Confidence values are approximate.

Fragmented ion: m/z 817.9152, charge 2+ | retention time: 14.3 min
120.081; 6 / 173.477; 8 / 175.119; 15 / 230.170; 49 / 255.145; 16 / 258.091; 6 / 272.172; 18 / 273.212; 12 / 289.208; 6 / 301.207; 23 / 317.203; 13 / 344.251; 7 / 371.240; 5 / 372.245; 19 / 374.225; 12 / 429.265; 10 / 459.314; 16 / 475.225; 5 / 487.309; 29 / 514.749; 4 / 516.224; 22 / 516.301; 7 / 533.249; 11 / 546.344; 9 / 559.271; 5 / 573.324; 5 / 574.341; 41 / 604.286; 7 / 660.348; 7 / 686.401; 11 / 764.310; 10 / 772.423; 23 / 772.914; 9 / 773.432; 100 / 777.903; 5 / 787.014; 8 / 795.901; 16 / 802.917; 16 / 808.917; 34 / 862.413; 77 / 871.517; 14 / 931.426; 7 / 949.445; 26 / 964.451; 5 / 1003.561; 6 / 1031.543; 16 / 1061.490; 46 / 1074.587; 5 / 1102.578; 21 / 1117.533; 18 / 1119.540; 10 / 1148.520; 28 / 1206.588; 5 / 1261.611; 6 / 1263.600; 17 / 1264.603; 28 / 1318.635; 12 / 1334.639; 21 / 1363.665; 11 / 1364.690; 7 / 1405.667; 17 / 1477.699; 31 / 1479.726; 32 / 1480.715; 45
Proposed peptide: [TMT6plex]-SGLSPTVC[Carbamidomethyl]APC[Carbamidomethyl]TR (confident)
Mods: a TMT 6/10/11-plex tag on the N-terminus, carbamidomethylation on C8 and carbamidomethylation on C11
Formula: C64[13C]4H116N19[15N]O22S2
Theoretical neutral mass: 1633.8119 Da
Precursor error: +2.4 ppm
Share of listed intensity explained: 36%
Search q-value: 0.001
Neutral mass: 1633.816 Da
Residues whose order the peaks leave open: P5-V7, P10-T12
Matched peaks: 175.119 [y1], 533.249 [y4], 604.286 [y5], 1061.490 [y9], 1148.520 [y10], 1261.611 [y11], 1318.635 [y12], 317.203 [b1], 374.225 [b2], 487.309 [b3], 574.341 [b4], 871.517 [b7], 1031.543 [b8], 1102.578 [b9], 516.224 [y4-NH3], 289.208 [a1], 459.314 [a3], 546.344 [a4], 1074.587 [a9], 808.917 [precursor-H2O++], 230.170 [tag ion]

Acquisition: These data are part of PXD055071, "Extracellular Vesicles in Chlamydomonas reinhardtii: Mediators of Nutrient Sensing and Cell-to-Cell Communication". Source species: Chlamydomonas reinhardtii. Recorded for this sample: material: extracellular vesicles from culture medium. Cleaved with trypsin. How were the spectra acquired? On Orbitrap Fusion, using HCD.